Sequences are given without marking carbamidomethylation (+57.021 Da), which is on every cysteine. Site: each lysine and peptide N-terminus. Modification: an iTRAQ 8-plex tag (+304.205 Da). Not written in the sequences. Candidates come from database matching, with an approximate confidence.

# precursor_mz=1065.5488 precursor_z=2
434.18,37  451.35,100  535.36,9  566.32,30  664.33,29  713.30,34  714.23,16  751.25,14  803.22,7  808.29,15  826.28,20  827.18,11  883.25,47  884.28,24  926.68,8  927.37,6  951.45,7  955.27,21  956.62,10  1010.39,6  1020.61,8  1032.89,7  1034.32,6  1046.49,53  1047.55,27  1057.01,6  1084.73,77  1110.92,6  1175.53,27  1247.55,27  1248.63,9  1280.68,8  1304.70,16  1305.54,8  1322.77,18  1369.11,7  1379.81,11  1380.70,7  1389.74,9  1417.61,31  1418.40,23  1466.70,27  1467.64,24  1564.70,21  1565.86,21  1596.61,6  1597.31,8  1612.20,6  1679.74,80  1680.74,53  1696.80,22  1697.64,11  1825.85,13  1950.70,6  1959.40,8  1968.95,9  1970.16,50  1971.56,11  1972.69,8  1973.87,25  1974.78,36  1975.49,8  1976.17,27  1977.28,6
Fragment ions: 451.35 is y1; 566.32 is y2; 713.30 is y3; 1046.49 is y6; 1175.53 is y7; 1322.77 is y8; 1379.81 is y9; 1466.70 is y10; 1696.80 is y12; 434.18 is b1; 535.36 is b2; 664.33 is b3; 751.25 is b4; 808.29 is b5; 1247.55 is b8; 1417.61 is b10; 1564.70 is b11; 1679.74 is b12; 927.37 is a6; 1304.70 is b9 or y8-H2O; 714.23 is y3 isotope; 1047.55 is y6 isotope; 1248.63 is b8 isotope; 1380.70 is y9 isotope; 1467.64 is y10 isotope; 1565.86 is b11 isotope; 1680.74 is b12 isotope; 1697.64 is y12 isotope
Plausible peptides:
- ETESGFEYGLFDK - 0.99
Elemental formula: C83[13C]14H144N20[15N]2O31
Matched intensity: 58%
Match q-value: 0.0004
Source protein: Acetyl-CoA carboxylase (ACC1, Q00955)
Species: Saccharomyces cerevisiae
Measured neutral mass: 2129.083 Da

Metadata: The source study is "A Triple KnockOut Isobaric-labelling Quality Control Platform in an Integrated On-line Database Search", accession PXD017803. The sample was taken from Saccharomyces cerevisiae. For digestion, trypsin was used. Fragmentation type: CID. Fragment tolerance: 0.5 m/z.